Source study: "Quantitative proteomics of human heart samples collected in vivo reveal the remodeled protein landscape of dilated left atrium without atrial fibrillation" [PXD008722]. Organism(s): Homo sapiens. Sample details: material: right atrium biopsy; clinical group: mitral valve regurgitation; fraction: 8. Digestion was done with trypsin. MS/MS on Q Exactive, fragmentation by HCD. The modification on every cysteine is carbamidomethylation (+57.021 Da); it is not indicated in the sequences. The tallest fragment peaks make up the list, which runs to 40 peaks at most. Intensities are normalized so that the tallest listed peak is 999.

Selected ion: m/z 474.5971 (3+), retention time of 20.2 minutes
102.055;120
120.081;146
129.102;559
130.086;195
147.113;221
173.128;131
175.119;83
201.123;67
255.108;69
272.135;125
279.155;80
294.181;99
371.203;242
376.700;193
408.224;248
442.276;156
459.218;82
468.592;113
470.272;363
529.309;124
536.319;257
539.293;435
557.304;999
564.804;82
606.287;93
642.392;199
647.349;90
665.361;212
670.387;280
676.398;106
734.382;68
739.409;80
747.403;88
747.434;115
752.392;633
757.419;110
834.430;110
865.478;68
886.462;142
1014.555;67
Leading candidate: DRVVSLSEKNFK (0.99)
Monoisotopic mass: 1420.7674 Da
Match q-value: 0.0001
From protein: Calsequestrin-2 (CASQ2, O14958)
Species: Homo sapiens
Neutral mass: 1420.769 Da
Peak assignments:
mz,ion
102.055,Imm-E
120.081,Imm-F
129.102,y1-H2O
130.086,y1-NH3
147.113,y1
173.128,internal-SL-CO
201.123,internal-SL
255.108,b2-NH3
272.135,b2
279.155,b5++
294.181,y2
371.203,b3
376.700,y6++
408.224,y3
442.276,a4
459.218,internal-SEKN
468.592,parent-H2O+++
470.272,b4
529.309,a5
536.319,y4
539.293,b5-H2O
557.304,b5
564.804,b10++
642.392,a6
647.349,y5-H2O
665.361,y5
670.387,b6
734.382,y6-H2O
739.409,b7-H2O
752.392,y6
757.419,b7
865.478,y7
886.462,b8
1014.555,b9